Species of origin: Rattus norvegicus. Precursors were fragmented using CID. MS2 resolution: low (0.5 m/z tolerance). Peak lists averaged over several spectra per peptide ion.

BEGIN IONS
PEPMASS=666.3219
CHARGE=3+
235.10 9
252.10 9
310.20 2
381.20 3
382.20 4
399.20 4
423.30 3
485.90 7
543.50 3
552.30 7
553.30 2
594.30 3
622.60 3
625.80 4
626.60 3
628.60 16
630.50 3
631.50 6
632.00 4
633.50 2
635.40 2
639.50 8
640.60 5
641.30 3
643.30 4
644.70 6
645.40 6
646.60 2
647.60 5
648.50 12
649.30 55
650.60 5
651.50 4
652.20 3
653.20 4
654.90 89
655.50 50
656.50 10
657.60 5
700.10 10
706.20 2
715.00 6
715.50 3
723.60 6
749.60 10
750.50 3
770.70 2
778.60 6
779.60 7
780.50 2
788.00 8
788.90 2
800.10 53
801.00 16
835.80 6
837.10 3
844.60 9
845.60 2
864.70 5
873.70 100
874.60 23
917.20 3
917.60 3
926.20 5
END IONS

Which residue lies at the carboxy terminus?
The residue is lysine (K).

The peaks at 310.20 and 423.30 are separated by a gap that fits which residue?
The peaks are 113.10 apart, matching leucine or isoleucine (L/I) with residue mass 113.08.

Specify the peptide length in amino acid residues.
Residue count: 16.

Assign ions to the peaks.
235.10 -> b2-17, 252.10 -> b2, 310.20 -> y2, 381.20 -> b3-18, 399.20 -> b3, 423.30 -> y3, 552.30 -> y4, 553.30 -> y4 isotope, 628.60 -> y15^3+, 649.30 -> y5-18, 655.50 -> y10-18^2+, 700.10 -> y11^2+, 749.60 -> y12^2+, 788.00 -> b13^2+, 800.10 -> y13^2+, 844.60 -> b14^2+, 873.70 -> y14^2+

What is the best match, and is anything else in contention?
NHFTVAQNDRFDEIYK
Certainty: 0.99

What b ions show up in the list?
b2, b3, b13 and b14.

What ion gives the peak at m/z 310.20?
Ion y2 is the peak at m/z 310.20: the last 2 residues (YK), charge 1+.